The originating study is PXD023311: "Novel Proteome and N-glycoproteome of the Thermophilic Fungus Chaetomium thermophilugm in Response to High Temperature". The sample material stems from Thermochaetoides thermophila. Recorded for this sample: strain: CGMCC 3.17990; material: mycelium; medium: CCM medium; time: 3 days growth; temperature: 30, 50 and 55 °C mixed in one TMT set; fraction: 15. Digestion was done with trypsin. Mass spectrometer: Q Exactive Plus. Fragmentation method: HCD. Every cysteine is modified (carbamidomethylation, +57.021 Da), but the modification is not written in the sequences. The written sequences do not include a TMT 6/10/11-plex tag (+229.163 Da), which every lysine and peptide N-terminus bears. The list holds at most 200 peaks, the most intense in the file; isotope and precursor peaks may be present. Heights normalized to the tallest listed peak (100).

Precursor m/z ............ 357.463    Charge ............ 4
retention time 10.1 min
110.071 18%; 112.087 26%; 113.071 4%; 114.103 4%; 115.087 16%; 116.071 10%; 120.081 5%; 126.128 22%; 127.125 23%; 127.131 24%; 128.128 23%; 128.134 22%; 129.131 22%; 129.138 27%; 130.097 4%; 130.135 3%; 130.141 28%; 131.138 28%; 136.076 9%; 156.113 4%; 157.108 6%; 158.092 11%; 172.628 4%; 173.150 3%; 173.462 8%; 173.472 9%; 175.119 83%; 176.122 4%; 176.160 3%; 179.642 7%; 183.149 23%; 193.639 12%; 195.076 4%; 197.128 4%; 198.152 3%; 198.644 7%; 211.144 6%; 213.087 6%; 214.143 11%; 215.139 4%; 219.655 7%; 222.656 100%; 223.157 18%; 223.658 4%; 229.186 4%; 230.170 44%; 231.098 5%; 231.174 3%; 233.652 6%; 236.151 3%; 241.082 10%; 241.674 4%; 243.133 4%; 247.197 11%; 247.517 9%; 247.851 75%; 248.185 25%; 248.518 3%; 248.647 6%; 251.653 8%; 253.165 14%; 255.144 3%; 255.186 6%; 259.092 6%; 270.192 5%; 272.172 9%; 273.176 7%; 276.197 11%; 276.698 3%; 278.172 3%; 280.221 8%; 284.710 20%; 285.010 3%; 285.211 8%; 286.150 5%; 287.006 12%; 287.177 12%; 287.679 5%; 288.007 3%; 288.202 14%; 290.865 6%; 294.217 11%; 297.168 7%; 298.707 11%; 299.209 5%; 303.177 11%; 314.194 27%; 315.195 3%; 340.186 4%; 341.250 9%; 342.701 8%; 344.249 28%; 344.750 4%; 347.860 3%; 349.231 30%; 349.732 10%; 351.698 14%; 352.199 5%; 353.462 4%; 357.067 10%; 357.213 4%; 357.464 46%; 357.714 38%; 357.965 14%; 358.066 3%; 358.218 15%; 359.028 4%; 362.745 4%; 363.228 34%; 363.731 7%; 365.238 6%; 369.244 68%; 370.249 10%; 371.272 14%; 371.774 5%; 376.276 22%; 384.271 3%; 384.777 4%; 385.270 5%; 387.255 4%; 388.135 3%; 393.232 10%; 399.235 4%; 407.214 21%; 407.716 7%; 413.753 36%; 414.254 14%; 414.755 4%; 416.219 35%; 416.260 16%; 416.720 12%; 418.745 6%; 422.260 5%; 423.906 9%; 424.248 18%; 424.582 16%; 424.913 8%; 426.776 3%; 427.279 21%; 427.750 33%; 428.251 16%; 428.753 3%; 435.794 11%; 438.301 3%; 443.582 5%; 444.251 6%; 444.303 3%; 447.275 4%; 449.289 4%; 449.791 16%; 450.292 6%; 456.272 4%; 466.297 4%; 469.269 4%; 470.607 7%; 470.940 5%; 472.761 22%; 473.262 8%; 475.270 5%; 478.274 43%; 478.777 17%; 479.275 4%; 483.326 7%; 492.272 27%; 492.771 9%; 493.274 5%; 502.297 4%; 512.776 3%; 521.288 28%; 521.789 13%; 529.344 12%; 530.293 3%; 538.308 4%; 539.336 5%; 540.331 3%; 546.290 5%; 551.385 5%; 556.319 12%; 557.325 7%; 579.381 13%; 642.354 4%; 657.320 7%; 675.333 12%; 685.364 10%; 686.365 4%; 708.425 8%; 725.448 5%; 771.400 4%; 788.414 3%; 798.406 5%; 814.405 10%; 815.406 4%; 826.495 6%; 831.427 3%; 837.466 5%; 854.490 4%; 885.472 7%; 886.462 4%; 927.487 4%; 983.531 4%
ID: RPIEEELRR - high, 99%
Mods: only the fixed ones
Formula: C58[13C]4H108N19[15N]O18
Backbone bonds with an ion: 7 of 8
Peak assignments: 112.087 = R-NH3 immonium, 126.128 = tag reporter, 127.125 = tag reporter, 127.131 = tag reporter, 128.128 = tag reporter, 128.134 = tag reporter, 129.131 = tag reporter, 129.138 = tag reporter, 130.135 = tag reporter, 130.141 = tag reporter, 131.138 = tag reporter, 157.108 = y1-H2O, 158.092 = y1-NH3, 175.119 = y1, 176.122 = y1+i, 193.639 = b1^2, 214.143 = y3-NH3^2, 222.656 = y3^2, 223.157 = y3^2+i, 223.658 = y3^2+2i, 230.170 = tag ion, 231.174 = tag ion+i, 233.652 = b2-NH3^2, 278.172 = y4-H2O^2, 287.177 = y4^2, 287.679 = y4^2+i, 298.707 = b3^2, 299.209 = b3^2+i, 314.194 = y2-NH3, 315.195 = y2-NH3+i, 340.186 = int. PIE, 347.860 = y8^3, 351.698 = y5^2, 352.199 = y5^2+i, 357.464 = precursor^4, 357.714 = precursor^4+i, 357.965 = precursor^4+2i, 358.218 = precursor^4+3i, 363.228 = b4^2, 363.731 = b4^2+i, 388.135 = int. EEE, 399.235 = int. ELR, 407.214 = y6-H2O^2, 407.716 = y6-H2O^2+i, 416.219 = y6^2, 416.720 = y6^2+i, 418.745 = b5-H2O^2, 427.279 = y3-NH3, 427.750 = b5^2, 428.251 = b5^2+i, 428.753 = b5^2+2i, 444.303 = y3, 466.297 = b2-NH3, 472.761 = y7^2, 473.262 = y7^2+i, 483.326 = b2, 492.272 = b6^2, 492.771 = b6^2+i, 493.274 = b6^2+2i, 512.776 = y8-NH3^2, 521.288 = y8^2, 521.789 = y8^2+i, 556.319 = y4-NH3, 557.325 = y4-NH3+i, 579.381 = b3-NH3, 685.364 = y5-NH3, 686.365 = y5-NH3+i, 708.425 = b4-NH3, 725.448 = b4, 814.405 = y6-NH3, 815.406 = y6-NH3+i, 826.495 = a5, 831.427 = y6, 837.466 = b5-NH3, 854.490 = b5, 927.487 = y7-NH3, 983.531 = b6